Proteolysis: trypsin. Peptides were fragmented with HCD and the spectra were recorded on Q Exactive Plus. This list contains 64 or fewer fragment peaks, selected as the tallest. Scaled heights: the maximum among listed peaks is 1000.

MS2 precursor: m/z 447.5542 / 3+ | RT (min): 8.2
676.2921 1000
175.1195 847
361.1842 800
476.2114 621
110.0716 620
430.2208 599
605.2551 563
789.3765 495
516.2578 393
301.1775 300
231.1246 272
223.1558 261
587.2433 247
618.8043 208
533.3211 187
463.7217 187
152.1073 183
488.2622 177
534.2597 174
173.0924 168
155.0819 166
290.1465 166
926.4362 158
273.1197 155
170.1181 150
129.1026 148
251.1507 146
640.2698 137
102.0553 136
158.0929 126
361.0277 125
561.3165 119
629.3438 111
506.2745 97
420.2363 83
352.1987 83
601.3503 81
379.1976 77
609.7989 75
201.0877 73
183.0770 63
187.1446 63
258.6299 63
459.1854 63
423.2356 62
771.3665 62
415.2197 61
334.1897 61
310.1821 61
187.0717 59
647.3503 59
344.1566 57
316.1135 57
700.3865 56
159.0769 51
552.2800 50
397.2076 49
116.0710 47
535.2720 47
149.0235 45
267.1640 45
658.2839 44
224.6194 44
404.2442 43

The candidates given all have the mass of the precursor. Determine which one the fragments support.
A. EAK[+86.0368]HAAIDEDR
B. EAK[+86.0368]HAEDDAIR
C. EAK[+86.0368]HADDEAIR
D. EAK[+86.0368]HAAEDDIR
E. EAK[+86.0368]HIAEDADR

Chosen: E (EAK[+86.0368]HIAEDADR).

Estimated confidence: 90%
Marked peaks: a1 at 102.0553 | Imm-H at 110.0716 | y1-17 at 158.0929 | int. DA-28 at 159.0769 | a2 at 173.0924 | y1 at 175.1195 | b2-18 at 183.0770 | int. DA at 187.0717 | b2 at 201.0877 | int. HI-28 at 223.1558 | int. HI at 251.1507 | y2-17 at 273.1197 | y2 at 290.1465 | int. AED at 316.1135 | y3-17 at 344.1566 | int. K[+86.0368]H at 352.1987 | y3 at 361.1842 | b3-18 at 397.2076 | b3 at 415.2197 | int. AK[+86.0368]H at 423.2356 | y4-17 at 459.1854 | y8^2+ at 463.7217 | y4 at 476.2114 | b4 at 552.2800 | y5-18 at 587.2433 | y5 at 605.2551 | b5-18 at 647.3503 | y6-18 at 658.2839 | y6 at 676.2921 | y7-18 at 771.3665 | y7 at 789.3765 | y8 at 926.4362